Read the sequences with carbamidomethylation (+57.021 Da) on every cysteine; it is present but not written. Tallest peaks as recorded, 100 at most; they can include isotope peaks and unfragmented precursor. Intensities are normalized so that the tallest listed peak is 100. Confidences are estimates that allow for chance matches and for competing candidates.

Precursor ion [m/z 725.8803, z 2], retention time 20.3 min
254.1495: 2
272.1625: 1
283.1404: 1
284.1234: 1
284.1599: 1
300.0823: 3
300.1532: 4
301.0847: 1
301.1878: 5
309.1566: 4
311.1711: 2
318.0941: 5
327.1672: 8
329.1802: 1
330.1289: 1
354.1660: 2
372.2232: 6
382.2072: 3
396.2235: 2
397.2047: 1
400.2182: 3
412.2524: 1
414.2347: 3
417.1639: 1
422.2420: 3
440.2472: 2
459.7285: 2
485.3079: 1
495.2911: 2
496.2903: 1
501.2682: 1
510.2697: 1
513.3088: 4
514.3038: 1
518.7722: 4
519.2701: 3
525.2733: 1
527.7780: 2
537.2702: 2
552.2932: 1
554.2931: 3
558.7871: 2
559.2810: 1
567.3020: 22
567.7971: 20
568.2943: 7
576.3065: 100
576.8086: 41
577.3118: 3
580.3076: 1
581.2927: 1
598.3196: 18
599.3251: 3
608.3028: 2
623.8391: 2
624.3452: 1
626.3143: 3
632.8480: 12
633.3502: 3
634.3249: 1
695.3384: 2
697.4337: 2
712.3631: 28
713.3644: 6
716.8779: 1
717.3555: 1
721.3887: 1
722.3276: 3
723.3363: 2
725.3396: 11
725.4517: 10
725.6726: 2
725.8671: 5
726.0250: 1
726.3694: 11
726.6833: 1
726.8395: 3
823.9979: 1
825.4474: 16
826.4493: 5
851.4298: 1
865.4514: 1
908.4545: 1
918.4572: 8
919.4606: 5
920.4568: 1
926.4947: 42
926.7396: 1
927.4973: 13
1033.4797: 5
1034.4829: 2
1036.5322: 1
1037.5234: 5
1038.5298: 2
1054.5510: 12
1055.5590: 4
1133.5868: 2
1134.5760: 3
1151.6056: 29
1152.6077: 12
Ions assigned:
m/z 301.1878: y3 +GPK
m/z 372.2232: y4 +A
m/z 501.2682: y5 +E
m/z 598.3196: y6 +P
m/z 712.3631: y7 +N
m/z 825.4474: y8 +I
m/z 926.4947: y9 +T
m/z 1054.5510: y10 +Q
m/z 527.7780: y10²⁺
m/z 1151.6056: y11 +P
m/z 576.3065: y11²⁺
m/z 632.8480: y12²⁺ +L
m/z 300.1532: b3 +ADL
m/z 397.2047: b4 +P
m/z 626.3143: b6 +QT
m/z 284.1599: y3-NH3
m/z 580.3076: y6-H2O
m/z 581.2927: y6-NH3
m/z 695.3384: y7-NH3
m/z 1037.5234: y10-NH3
m/z 518.7722: y10-H2O²⁺
m/z 1133.5868: y11-H2O
m/z 1134.5760: y11-NH3
m/z 567.3020: y11-H2O²⁺
m/z 623.8391: y12-H2O²⁺
m/z 608.3028: b6-H2O
m/z 721.3887: b7-H2O
m/z 272.1625: a3
m/z 716.8779: precursor-H2O²⁺
m/z 309.1566: int. PQT-H2O
m/z 311.1711: int. TIN-H2O
m/z 327.1672: int. PQT
m/z 329.1802: int. TIN
m/z 440.2472: int. LPQT
m/z 554.2931: int. PQTIN
m/z 519.2701: y10-H2O²⁺ 13C
m/z 576.8086: y11²⁺ 13C
m/z 577.3118: y11²⁺ 13C2
m/z 599.3251: y6 13C
m/z 624.3452: y12-H2O²⁺ 13C
m/z 633.3502: y12²⁺ 13C
m/z 713.3644: y7 13C
m/z 826.4493: y8 13C
m/z 927.4973: y9 13C
m/z 1038.5298: y10-NH3 13C
m/z 1055.5590: y10 13C
m/z 1152.6077: y11 13C
Sequences that fit:
* ADLPQTINPEAGPK | confident
Error: -0.2 ppm
Share of listed intensity explained: 73%
Bond coverage: 10 of 13
Source protein: Uncharacterized protein (MXAN_4033, Q1D561)
Residues: 6-19
Species: Myxococcus xanthus
Precursor neutral mass: 1449.746 Da
Order not fixed by the main ion series: A1-D2, G12-K14

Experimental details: In terms of species, the sample is from Myxococcus xanthus DK 1622. Sample details: strain: DK1622 background; material: cells. Protease: trypsin. Peptides were fragmented with HCD and the spectra were recorded on Orbitrap Exploris 480.